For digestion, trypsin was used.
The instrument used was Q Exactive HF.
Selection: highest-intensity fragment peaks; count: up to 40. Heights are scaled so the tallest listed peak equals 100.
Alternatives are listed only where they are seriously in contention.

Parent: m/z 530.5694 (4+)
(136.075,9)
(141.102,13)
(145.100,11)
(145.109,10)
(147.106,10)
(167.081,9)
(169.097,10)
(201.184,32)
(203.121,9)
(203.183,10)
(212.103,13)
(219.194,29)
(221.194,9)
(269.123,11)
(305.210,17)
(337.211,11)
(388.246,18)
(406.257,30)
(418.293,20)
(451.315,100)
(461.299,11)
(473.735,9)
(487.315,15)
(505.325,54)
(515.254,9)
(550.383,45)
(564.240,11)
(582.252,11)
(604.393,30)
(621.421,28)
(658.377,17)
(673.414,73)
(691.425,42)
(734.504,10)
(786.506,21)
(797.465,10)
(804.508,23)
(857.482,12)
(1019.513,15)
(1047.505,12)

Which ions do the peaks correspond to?
y1 +K(itraq8) (451.315) | y2 +V (550.383) | y3 +A (621.421) | y4 +L (734.504) | y10²⁺ (658.377) | b1 +(itraq8)-T (406.257) | b2 +V (505.325) | b3 +V (604.393) | b4 +S (691.425) | b5 +I (804.508) | b2-H2O (487.315) | b4-H2O (673.414) | internal PN (212.103) | internal PNG (269.123) | internal PNGPSE (582.252) | cleaved tag (305.210)

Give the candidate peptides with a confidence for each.
(itraq8)-TVVSIPNGPSELAVK(itraq8), probability 99%

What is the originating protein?
Fructose-bisphosphate aldolase (FBA6, A0A9R1GUC0), residues 178 to 192 (shared; other genes: 6).

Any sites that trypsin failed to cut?
It has none.